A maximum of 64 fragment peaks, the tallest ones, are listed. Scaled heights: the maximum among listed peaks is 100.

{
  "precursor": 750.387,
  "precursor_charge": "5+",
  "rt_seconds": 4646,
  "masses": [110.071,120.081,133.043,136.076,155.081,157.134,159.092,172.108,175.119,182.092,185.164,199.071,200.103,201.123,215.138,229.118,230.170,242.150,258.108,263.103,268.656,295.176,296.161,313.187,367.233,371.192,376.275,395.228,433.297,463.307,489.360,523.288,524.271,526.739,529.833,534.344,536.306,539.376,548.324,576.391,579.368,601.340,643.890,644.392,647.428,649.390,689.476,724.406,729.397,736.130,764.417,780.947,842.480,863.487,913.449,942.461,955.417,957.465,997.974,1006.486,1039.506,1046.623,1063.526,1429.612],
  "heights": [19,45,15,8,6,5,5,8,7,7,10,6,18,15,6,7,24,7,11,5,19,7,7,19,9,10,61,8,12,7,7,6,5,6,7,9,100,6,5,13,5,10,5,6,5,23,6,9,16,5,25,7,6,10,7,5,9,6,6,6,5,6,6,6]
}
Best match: QALVEFDTAIQEILVTHWHSDHSGGIVDIC(+57.02)K(+229.16) (prob. 90%)
Intensity explained: 66% | Bond coverage: 8 of 30 | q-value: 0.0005 | Protein's organism: Mus musculus | Observed mass: 3746.899 Da | Residues whose order the peaks leave open: Q1-A2, V4-V15, T16-I26
Peak assignments: y_1 376.275; y_2 536.306; y_2^2+ 268.656; y_3 649.390; y_4 764.417; y_5 863.487; y_16^2+ 1039.506; b_2 200.103; b_3 313.187; b_2-H2O 182.092; b_3-H2O 295.176; b_3-NH3 296.161; b_4-NH3 395.228; b_5-H2O 523.288; b_5-NH3 524.271; b_9-H2O 957.465; a_2 172.108; internal VT 201.123; internal VE 229.118; internal IQ 242.150; internal QE 258.108; internal FD 263.103; internal IQE 371.192; imm(H) 110.071; imm(F) 120.081; imm(C(cam)) 133.043; imm(W) 159.092; tag ion 230.170

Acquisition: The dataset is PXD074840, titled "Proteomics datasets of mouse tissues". Sample: Mus musculus. Sample conditions: strain: C57BL/6N; sex: male and female mixed in TMT set. Proteins were cut into peptides with trypsin. The instrument in this experiment was Orbitrap Exploris 240; ions were fragmented by HCD.